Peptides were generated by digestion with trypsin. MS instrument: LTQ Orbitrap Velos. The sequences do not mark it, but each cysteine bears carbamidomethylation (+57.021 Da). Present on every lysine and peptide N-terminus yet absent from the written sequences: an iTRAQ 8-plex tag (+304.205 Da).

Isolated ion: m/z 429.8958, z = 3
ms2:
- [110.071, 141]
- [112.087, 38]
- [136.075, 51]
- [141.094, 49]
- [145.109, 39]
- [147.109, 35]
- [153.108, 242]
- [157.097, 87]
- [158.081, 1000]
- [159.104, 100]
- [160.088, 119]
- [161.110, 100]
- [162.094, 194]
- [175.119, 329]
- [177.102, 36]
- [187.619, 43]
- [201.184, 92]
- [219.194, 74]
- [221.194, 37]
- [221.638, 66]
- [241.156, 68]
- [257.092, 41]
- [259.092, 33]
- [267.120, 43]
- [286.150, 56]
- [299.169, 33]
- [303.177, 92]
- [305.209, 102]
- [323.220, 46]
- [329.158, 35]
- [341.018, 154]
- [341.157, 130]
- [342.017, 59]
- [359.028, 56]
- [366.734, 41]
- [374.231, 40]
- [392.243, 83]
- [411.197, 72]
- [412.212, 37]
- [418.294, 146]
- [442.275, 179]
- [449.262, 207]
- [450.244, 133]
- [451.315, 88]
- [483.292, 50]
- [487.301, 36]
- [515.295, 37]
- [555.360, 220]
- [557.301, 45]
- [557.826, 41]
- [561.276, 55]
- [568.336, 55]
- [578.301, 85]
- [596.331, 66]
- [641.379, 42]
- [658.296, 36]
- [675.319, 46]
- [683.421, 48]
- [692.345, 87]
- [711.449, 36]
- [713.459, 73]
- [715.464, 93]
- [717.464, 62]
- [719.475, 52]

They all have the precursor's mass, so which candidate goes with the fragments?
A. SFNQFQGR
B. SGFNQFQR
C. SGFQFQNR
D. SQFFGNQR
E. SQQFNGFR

The answer is B, SGFNQFQR.

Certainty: 99%
Fragment matches:
112.087 imm. R-NH3
175.119 y1
286.150 y2-NH3
303.177 y2
305.209 intact tag
392.243 b1
449.262 b2
450.244 y3
561.276 y4-NH3
568.336 a3
578.301 y4
596.331 b3
675.319 y5-NH3
692.345 y5